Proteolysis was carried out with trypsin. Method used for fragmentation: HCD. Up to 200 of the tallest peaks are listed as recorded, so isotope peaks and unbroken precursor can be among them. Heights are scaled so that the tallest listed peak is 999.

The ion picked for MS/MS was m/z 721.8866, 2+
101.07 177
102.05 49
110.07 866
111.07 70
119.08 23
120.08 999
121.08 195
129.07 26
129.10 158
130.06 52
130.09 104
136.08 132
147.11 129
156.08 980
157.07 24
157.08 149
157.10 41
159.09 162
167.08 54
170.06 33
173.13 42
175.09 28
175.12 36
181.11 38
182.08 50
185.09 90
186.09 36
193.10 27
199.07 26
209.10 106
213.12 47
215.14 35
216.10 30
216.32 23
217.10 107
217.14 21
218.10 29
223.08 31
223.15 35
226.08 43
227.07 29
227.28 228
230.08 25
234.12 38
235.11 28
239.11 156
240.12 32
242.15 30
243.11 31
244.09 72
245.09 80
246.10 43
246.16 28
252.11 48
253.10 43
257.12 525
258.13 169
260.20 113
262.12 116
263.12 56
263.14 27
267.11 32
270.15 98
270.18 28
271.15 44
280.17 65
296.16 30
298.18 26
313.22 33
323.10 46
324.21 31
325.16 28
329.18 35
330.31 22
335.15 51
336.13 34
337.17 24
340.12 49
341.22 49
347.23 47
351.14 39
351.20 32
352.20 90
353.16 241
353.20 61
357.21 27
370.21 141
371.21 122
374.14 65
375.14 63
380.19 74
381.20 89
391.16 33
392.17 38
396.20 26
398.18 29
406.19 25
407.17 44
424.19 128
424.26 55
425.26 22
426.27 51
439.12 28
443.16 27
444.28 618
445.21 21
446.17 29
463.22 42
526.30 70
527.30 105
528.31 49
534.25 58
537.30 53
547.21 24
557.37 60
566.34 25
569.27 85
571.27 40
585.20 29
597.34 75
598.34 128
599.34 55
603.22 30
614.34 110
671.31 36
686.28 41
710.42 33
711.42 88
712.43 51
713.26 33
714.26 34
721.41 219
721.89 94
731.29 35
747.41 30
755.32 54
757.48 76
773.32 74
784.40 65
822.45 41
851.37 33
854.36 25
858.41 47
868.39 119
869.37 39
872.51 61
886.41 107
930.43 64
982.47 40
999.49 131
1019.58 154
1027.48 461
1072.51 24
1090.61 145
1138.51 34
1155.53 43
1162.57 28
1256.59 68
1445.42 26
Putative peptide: TNHAFDSLIPSLK (0.99)
Chemical formula: C65H103N17O20 | Calculated mass: 1441.7565 Da | Error: +1.5 ppm | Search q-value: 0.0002 | Observed mass: 1441.759 Da | Residues whose order the peaks leave open: T1-N2
What each peak is: 120.08 -> imm F, 110.07 -> imm H, 444.28 -> y4, 353.16 -> b3, 121.08 -> imm F 13C, 129.10 -> y1-H2O, 1019.58 -> y9, 1090.61 -> y10, 999.49 -> b9, 147.11 -> y1, 424.19 -> b4, 868.39 -> b8-H2O, 260.20 -> y2, 614.34 -> y11^2, 886.41 -> b8, 209.10 -> int HA, 130.09 -> y1-NH3, 721.89 -> prec^2, 185.09 -> int PS, 757.48 -> y7, 773.32 -> b7, 111.07 -> imm H 13C, 280.17 -> int IPS-H2O, 872.51 -> y8, 557.37 -> y5, 167.08 -> int PS-H2O, 755.32 -> b7-H2O, 537.30 -> y10-NH3^2, 335.15 -> b3-H2O, 426.27 -> y4-H2O, 252.11 -> int NH, 858.41 -> a8, 347.23 -> y3, 407.17 -> b4-NH3, 463.22 -> int FDSL, 157.10 -> int PS-CO, 686.28 -> b6, 571.27 -> b5, 982.47 -> b9-NH3, 869.37 -> b8-NH3, 181.11 -> int HA-CO, 336.13 -> b3-NH3, 216.10 -> b2, 325.16 -> a3, 298.18 -> int IPS, 396.20 -> a4, 199.07 -> b2-NH3, 406.19 -> b4-H2O